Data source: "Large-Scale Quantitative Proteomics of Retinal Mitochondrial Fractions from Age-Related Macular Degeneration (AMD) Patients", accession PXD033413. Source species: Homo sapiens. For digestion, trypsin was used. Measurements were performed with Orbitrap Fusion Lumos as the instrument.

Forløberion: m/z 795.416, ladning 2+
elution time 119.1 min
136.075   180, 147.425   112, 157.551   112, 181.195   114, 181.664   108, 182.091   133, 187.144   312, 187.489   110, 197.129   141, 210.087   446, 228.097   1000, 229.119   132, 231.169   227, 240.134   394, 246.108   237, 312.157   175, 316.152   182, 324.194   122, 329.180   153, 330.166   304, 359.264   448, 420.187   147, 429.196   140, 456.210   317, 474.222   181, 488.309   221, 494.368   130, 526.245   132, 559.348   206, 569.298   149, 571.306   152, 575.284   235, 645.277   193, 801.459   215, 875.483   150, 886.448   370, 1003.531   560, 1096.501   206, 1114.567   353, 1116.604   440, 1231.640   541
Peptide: GSTLDLSDLEAEKLV [99%]
Modifications: none; Chemical formula: C68H116N16O27; Calculated monoisotopic mass: 1588.8196 Da; Explained intensity: 57%; Bonds covered: 9 of 14; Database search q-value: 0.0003; Protein's organism: Homo sapiens; Precursor neutral mass: 1588.817 Da
Marked peaks:
| m/z | ion |
|---|---|
| 228.097 | b3-H2O |
| 1003.531 | y9 |
| 1231.640 | y11 |
| 359.264 | y3 |
| 1116.604 | y10 |
| 456.210 | b5-H2O |
| 330.166 | internal TLD |
| 246.108 | b3 |
| 231.169 | y2 |
| 488.309 | y4 |
| 801.459 | y7 |
| 559.348 | y5 |
| 316.152 | internal DLS |
| 474.222 | b5 |
| 312.157 | internal TLD-H2O |
| 329.180 | internal AEK |
| 569.298 | b6-H2O |
| 429.196 | internal DLEA |
| 229.119 | internal LD |